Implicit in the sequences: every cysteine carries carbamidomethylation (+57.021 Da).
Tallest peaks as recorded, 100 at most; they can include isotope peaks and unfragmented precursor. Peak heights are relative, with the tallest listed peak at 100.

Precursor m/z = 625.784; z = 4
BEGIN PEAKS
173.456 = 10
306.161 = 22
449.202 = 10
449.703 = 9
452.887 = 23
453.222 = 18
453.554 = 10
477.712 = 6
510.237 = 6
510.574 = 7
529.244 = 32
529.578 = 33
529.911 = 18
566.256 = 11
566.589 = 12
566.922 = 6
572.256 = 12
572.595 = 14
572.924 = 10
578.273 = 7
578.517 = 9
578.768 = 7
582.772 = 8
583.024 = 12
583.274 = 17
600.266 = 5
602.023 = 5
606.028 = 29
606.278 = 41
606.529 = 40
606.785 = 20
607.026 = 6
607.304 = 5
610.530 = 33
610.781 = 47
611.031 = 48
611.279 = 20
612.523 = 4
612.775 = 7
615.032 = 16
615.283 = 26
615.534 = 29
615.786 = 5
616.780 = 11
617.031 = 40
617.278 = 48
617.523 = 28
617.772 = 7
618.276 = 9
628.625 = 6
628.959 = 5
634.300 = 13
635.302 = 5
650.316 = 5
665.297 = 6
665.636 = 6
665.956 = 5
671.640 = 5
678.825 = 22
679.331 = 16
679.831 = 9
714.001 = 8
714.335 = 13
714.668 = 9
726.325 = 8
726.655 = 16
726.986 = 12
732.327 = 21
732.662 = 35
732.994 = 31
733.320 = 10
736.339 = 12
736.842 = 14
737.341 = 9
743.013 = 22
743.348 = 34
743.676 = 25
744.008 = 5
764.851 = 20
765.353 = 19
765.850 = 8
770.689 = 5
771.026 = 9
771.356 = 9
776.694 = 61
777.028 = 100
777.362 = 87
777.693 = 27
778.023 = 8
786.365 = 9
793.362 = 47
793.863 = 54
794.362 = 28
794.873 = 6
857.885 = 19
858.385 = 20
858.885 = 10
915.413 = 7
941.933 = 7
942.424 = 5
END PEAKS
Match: not identified
Observed mass: 2499.107 Da

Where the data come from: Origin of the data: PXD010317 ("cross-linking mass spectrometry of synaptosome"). The specimen is from Mus musculus. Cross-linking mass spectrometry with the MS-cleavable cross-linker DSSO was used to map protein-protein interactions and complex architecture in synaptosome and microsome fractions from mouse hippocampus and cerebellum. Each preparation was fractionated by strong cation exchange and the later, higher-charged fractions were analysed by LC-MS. Synaptosomes/microsomes isolated by sucrose-gradient centrifugation, cross-linked with 1 mM DSSO, reduced, alkylated, Lys-C/trypsin digested, SCX fractionated; C18 reversed-phase LC on Orbitrap with CID-MS2-MS3-ETD-MS2 acquisition. Sample details: run type: fraction series; strain: C57BL/6; material: cerebellum; extract: synaptosome fraction; treatment: DSSO cross-linking; fraction: SCX fraction 17. Cleaved with trypsin. The mass spectrometer used was LTQ Orbitrap Elite, with CID as the fragmentation method.